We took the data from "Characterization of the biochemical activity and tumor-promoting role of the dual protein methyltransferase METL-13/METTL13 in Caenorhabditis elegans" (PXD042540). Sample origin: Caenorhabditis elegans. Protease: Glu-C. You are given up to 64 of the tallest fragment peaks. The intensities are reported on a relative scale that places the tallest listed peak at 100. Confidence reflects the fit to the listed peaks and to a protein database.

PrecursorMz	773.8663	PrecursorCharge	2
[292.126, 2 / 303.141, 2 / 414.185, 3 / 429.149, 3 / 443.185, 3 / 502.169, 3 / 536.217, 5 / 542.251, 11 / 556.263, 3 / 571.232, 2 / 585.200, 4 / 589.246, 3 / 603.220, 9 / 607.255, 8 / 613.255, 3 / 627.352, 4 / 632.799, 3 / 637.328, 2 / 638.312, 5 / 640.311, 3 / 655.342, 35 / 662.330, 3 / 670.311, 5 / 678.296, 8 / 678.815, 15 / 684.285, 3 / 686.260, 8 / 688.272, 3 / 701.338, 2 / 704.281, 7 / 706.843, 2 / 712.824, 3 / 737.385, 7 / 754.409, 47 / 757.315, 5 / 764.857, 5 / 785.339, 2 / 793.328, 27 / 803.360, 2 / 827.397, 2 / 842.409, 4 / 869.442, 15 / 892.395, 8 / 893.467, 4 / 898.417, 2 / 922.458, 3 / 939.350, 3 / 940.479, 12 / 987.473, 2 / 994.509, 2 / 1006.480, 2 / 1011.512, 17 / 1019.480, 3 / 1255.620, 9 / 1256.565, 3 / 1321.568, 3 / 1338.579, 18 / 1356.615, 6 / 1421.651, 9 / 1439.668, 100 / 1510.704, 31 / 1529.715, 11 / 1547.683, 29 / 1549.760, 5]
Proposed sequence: VADQQLVDAADETTA (confidence 99%)
Modified residues: none
Elemental formula: C63H103N17O28
Calculated monoisotopic mass: 1545.7158 Da
Mass error: +1.4 ppm
Share of listed intensity explained: 57%
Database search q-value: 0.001
Species: Caenorhabditis elegans
Precursor neutral mass: 1545.718 Da
Termini: one end was not made by the enzyme
Order not shown by the fragments: V1-Q5, D11-T13, T14-A15
Ion assignments: 536.217 [y5]; 607.255 [y6]; 678.296 [y7]; 793.328 [y8]; 892.395 [y9]; 542.251 [b5]; 655.342 [b6]; 754.409 [b7]; 869.442 [b8]; 940.479 [b9]; 1011.512 [b10]; 1356.615 [b13]; 589.246 [y6-18]; 987.473 [y10-18]; 637.328 [b6-18]; 638.312 [b6-17]; 737.385 [b7-17]; 922.458 [b9-18]; 1439.668 [b14-18]; 764.857 [prec-18(2+)]